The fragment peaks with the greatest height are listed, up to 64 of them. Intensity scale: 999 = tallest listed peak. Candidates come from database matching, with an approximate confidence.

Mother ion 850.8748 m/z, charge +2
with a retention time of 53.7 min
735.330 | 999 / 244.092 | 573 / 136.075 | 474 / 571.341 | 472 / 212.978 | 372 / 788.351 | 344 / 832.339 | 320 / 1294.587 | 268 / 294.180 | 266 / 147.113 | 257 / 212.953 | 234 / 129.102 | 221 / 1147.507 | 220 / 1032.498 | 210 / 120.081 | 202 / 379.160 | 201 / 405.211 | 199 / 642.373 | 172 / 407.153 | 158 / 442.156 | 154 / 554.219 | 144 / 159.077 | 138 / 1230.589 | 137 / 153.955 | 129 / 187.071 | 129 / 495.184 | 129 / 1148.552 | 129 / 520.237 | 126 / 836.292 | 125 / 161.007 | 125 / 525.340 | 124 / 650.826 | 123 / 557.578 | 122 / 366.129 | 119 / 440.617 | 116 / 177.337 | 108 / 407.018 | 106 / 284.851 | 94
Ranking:
1) DAGYFDNEM[+15.9949]APVEVK	0.99
Monoisotopic mass: 1699.7400 Da | Intensity explained: 47% | Bonds covered: 8 of 14 | Taxon: Bos taurus | Residues the ladder does not order: D1-A2, N7-M9, P11-V14
Explained peaks: 147.113 [y1]; 571.341 [y5]; 642.373 [y6]; 1032.498 [y9]; 1147.507 [y10]; 1294.587 [y11]; 187.071 [b2]; 244.092 [b3]; 407.153 [b4]; 554.219 [b5]; 129.102 [y1-H2O]; 1230.589 [y11-CH4SO]; 159.077 [a2]; 379.160 [a4]; 120.081 [imm. F]; 136.075 [imm. Y]

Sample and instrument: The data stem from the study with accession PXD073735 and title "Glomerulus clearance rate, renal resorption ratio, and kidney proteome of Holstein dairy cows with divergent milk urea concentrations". The analysed material came from Bos taurus. Sample details: strain: German Holstein; material: kidney cortex and medulla; medium: total mixed ration, 15% crude protein. The protein sample was treated with trypsin for digestion. Spectrometer: Q Exactive HF.